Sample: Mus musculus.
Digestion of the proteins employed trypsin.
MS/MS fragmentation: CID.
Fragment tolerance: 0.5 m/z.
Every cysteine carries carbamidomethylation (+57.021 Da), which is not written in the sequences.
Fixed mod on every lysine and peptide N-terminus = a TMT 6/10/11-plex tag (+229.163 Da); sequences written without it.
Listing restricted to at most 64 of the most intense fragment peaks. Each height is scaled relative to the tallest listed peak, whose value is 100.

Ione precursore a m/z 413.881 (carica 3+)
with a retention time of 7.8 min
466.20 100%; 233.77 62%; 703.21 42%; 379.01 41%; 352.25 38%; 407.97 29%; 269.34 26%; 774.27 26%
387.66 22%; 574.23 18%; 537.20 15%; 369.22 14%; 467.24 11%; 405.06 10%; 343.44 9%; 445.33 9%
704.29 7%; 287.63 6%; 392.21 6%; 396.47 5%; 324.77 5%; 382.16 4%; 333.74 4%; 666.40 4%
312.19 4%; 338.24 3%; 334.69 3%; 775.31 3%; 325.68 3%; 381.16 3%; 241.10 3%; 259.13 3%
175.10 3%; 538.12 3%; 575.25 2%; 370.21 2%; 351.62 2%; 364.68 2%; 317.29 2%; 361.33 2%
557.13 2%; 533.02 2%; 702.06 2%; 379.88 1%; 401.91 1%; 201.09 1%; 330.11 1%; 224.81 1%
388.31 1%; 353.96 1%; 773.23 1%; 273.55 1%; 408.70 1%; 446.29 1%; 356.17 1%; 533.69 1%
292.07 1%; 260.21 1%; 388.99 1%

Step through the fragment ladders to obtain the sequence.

Precursor: m/z 413.881; charge: 3+; neutral mass: 1238.621 Da.

y ladder, starting at 19.018 for water plus a proton, read from the C-terminus:
y1 175.10: +156.08 = R
y2 312.19: +137.09 = H
y3 369.22: +57.03 = G
y4 466.20: +96.98 = P
y5 537.20: +71.00 = A
y6 666.40: +129.20 = E
The whole peptide (MH+) lies 573.23 above the last y ion, matching a gap (residues unknown)

In the b series, reading runs from the N-terminus and begins at a proton (1.007):
b2 445.33: +444.32 = perhaps N + T, or Q + S, after taking off the terminal +229.16 (order unknown)
b3 574.23: +128.90 = E
b4 703.21: +128.98 = E
b5 774.27: +71.06 = A

Together the steps give {444.32}EEAPGHR, with each open stretch written as its mass.

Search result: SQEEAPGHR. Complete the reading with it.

(tmt)-SQ accounts for the 444.32 gap (calc. 444.254).
Peptide mass: 1238.621 Da (calculated).

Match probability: 0.99
Labelled peaks: 175.10 (y(1)), 312.19 (y(2)), 369.22 (y(3)), 466.20 (y(4)), 233.77 (y(4)^2), 537.20 (y(5)), 269.34 (y(5)^2), 666.40 (y(6)), 333.74 (y(6)^2), 445.33 (b(2)), 574.23 (b(3)), 703.21 (b(4)), 352.25 (b(4)^2), 774.27 (b(5)), 387.66 (b(5)^2), 343.44 (b(4)-H2O^2), 379.01 (b(5)-H2O^2), 407.97 (precursor-H2O^3), 370.21 (y(3) iso1), 446.29 (b(2) iso1), 467.24 (y(4) iso1), 538.12 (y(5) iso1), 575.25 (b(3) iso1), 704.29 (b(4) iso1), 775.31 (b(5) iso1)